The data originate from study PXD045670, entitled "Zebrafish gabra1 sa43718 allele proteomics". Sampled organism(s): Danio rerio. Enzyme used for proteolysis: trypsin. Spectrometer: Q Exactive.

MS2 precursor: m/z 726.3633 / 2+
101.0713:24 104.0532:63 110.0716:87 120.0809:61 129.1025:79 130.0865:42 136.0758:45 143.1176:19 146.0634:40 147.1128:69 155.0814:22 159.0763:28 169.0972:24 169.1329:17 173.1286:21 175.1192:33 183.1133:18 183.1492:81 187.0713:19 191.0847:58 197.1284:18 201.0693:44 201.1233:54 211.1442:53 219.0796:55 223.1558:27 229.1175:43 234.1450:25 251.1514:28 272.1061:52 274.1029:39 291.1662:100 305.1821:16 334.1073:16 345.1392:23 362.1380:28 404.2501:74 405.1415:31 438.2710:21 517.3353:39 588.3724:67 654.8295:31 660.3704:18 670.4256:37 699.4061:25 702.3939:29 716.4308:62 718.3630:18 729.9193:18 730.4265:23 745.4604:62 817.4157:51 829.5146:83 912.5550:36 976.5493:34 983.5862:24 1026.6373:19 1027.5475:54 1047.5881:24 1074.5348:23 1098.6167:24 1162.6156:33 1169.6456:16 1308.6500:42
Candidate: MSADAM(ox)LQALLGSK (prob. 80%); or MSADSMLQALLGSK (prob. 20%)
Another sequence also explains some of the peaks.
Explained peaks (best match): 101.0713: immonium Q, 104.0532: immonium M, 129.1025: y1-18, 130.0865: y1-17, 147.1128: y1, 191.0847: a2, 201.0693: b2-18, 219.0796: b2, 234.1450: y2, 272.1061: b3-18, 274.1029: internal SAD, 291.1662: y3, 334.1073: internal DAM(ox), 345.1392: internal SADA, 404.2501: y4, 405.1415: b4, 517.3353: y5, 588.3724: y6, 699.4061: y7-17, 716.4308: y7, 829.5146: y8, 912.5550: y9-64, 976.5493: y9, 983.5862: y10-64, 1047.5881: y10, 1098.6167: y11-64, 1162.6156: y11, 1169.6456: y12-64